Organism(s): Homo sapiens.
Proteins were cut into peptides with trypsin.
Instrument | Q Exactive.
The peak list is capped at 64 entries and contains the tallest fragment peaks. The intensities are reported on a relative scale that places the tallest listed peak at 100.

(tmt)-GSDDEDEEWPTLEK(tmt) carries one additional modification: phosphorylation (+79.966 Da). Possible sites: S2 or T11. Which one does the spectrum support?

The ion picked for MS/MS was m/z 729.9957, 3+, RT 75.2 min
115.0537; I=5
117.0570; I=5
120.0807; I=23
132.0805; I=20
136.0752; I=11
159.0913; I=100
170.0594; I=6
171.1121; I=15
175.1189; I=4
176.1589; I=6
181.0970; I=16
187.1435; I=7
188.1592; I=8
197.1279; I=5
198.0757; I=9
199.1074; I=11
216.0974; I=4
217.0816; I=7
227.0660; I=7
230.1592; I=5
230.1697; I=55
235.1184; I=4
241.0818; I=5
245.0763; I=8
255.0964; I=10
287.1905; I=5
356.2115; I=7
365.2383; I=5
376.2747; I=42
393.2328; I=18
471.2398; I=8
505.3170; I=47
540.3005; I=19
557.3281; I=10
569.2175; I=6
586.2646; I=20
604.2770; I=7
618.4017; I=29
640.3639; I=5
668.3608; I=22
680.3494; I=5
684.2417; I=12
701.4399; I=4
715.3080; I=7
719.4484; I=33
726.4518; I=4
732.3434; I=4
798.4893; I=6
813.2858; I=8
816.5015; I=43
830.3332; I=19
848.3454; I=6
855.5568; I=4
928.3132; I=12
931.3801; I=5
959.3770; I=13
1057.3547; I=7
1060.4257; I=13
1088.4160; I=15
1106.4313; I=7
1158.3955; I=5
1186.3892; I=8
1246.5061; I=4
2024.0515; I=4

S2 bears the modification, and the peptide is (tmt)-GS(ph)DDEDEEWPTLEK(tmt). y4+ at 719.4484, y5+ at 816.5015 and b6+ at 928.3132 will fit S2 but will not fit T11.

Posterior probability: 0.99
Peak identities: 159.09 = Imm-W; 230.17 = whole tag; 505.32 = y2+; 816.50 = y5+; 376.27 = y1+; 719.45 = y4+; 618.40 = y3+; 586.26 = b4-H3PO4+; 830.33 = b6-H3PO4+; 181.10 = internal-PT-H2O; 1088.42 = b8-H3PO4+; 171.11 = internal-PT-CO; 959.38 = b7-H3PO4+; 928.31 = b6+; 684.24 = b4+; 199.11 = internal-PT; 1186.39 = b8+; 813.29 = b5+; 471.24 = b3-H3PO4+; 245.08 = internal-DE; 356.21 = b2-H3PO4+; 715.31 = b5-H3PO4+; 217.08 = internal-DE-CO; 227.07 = internal-DE-H2O; 1057.35 = b7+; 569.22 = b3+; 798.49 = y5-H2O+; 287.19 = b1+; 1158.40 = a8+; 701.44 = y4-H2O+